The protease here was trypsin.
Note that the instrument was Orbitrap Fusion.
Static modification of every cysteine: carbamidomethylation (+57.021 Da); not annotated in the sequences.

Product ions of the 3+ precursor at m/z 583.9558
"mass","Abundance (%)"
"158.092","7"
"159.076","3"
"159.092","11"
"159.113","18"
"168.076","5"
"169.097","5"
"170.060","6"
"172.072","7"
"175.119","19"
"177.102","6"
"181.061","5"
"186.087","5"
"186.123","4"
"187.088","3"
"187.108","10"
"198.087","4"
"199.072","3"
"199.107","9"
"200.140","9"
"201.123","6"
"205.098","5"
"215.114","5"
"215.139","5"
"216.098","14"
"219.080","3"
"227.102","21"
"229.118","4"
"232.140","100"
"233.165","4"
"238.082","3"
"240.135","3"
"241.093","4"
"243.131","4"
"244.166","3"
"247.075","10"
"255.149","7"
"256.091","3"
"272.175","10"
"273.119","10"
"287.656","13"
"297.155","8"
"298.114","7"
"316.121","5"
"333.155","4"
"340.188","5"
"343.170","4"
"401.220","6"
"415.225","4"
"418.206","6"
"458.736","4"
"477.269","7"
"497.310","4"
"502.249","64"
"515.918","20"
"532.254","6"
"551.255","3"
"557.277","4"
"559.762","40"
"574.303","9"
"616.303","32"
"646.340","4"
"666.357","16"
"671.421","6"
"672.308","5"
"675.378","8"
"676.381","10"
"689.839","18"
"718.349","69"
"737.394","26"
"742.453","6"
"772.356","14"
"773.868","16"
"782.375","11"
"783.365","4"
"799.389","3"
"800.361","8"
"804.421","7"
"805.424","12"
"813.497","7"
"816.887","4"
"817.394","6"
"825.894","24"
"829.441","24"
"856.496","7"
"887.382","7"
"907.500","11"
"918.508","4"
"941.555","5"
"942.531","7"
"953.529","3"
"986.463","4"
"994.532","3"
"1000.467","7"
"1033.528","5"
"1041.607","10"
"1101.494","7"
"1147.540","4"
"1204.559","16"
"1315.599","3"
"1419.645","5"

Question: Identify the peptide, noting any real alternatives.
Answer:
- VSQGFIDSVQDRADGR [almost certain]

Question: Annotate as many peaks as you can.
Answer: y1 +R (175.119) | y2 +G (232.140) | y4 +AD (418.206) | y5 +R (574.303) | y5++ (287.656) | y7 +QD (817.394) | y8++ +V (458.736) | y9++ +S (502.249) | y10++ +D (559.762) | y11++ +I (616.303) | y12++ +F (689.839) | y13++ +G (718.349) | y14++ +Q (782.375) | y15++ +S (825.894) | b2 +VS (187.108) | y1-NH3 (158.092) | y2-NH3 (215.114) | y5-NH3 (557.277) | y6-NH3 (672.308) | y7-NH3 (800.361) | y9-NH3 (986.463) | y10-NH3 (1101.494) | y14-NH3++ (773.868) | y15-H2O++ (816.887) | b2-H2O (169.097) | b3-H2O (297.155) | a2 (159.113) | int(GF-CO) (177.102) | int(QG) (186.087) | int(SQ-H2O) (198.087) | int(ID-CO) (201.123) | int(GF) (205.098) | int(SQ) (216.098) | int(ID) (229.118) | int(SQG) (273.119) | int(QGF) (333.155) | int(DRA) (343.170)